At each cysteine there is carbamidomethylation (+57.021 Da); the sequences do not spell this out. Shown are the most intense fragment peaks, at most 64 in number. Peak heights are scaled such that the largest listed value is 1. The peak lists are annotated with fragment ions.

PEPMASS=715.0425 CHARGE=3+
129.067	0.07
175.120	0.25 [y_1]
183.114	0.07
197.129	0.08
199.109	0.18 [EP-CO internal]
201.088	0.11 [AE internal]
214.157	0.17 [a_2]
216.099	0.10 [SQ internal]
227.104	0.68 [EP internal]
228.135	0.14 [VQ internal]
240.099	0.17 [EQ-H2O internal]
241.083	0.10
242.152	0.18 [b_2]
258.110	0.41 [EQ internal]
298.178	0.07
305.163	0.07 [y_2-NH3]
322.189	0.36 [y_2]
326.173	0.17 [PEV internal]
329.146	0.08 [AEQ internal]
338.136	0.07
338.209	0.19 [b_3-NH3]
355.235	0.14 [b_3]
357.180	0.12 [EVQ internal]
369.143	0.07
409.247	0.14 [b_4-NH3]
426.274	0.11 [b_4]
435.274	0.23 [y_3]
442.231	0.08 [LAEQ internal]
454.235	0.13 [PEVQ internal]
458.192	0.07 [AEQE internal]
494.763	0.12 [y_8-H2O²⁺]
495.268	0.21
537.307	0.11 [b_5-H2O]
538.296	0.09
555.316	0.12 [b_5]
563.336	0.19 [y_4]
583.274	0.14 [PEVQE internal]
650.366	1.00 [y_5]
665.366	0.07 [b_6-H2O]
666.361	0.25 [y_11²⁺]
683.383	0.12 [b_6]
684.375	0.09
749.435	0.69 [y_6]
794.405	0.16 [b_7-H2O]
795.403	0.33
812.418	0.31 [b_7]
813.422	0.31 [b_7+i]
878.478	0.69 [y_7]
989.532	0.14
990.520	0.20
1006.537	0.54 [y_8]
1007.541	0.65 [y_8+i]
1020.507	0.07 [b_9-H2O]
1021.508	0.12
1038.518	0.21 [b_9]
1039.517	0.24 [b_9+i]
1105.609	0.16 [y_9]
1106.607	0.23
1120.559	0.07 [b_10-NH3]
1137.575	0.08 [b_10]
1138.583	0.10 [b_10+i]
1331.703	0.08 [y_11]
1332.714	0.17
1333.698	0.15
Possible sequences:
- QLLAEQEPEVQEVSQLFR - very high, 99%
Molecular formula: C94H151N25O32 | Precursor mass error: +4.6 ppm | Matched intensity: 83% | Bonds covered: 15 of 17 | Source protein: Protein RD3 (RD3, Q7Z3Z2) | Location: 102-119 | Observed mass: 2142.106 Da | Order not fixed by the main ion series: Q1-L2, P8-E9

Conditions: Sample from Homo sapiens. Proteolytic enzyme: trypsin. MS2 fragmentation method: HCD.